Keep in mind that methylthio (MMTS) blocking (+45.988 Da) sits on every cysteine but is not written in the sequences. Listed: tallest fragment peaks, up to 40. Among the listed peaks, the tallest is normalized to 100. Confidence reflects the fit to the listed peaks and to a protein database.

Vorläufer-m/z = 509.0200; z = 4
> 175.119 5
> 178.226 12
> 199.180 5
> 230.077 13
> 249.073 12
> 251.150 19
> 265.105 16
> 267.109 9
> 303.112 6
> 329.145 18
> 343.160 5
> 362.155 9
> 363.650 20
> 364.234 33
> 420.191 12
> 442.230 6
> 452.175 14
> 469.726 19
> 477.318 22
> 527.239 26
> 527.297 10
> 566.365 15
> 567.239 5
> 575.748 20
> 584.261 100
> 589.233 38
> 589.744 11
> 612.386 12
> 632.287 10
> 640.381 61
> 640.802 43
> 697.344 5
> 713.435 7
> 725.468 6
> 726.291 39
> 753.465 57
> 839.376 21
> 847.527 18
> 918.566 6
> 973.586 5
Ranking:
  LHLIYLINDVLHHCQR (confidence 99%)
Modifications: only the fixed ones | Calculated mass: 2032.0499 Da | Error: +0.5 ppm | Explained intensity: 82% | Cleavages seen: 13 of 15 | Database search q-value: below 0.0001 | Protein: Calcium homeostasis endoplasmic reticulum protein (Cherp, Q8CGZ0) | Residues: 212-227 | Protein's organism: Mus musculus | Measured neutral mass: 2032.051 Da
Peak annotations: y1 175.119, int. ND 230.077, b2 251.150, int. NDV 329.145, int. IND 343.160, y5 2+ 363.650, b3 364.234, y6 2+ 420.191, int. INDV 442.230, y3 452.175, y7 2+ 469.726, b4 477.318, y8 2+ 527.239, int. HLIY 527.297, y9-NH3 2+ 575.748, y9 2+ 584.261, y4 589.233, a5 612.386, y10-NH3 2+ 632.287, b5 640.381, y10 2+ 640.802, y11 2+ 697.344, a6 725.468, y5 726.291, b6 753.465, y6 839.376

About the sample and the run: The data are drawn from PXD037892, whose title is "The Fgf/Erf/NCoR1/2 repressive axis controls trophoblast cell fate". The sample was prepared from Mus musculus. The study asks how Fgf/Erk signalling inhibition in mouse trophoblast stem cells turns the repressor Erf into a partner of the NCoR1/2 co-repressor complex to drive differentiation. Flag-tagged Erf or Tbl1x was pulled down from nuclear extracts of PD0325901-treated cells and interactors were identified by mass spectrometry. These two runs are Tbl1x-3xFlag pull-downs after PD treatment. The peptides come from proteins digested with trypsin. The peptide ions were fragmented by HCD.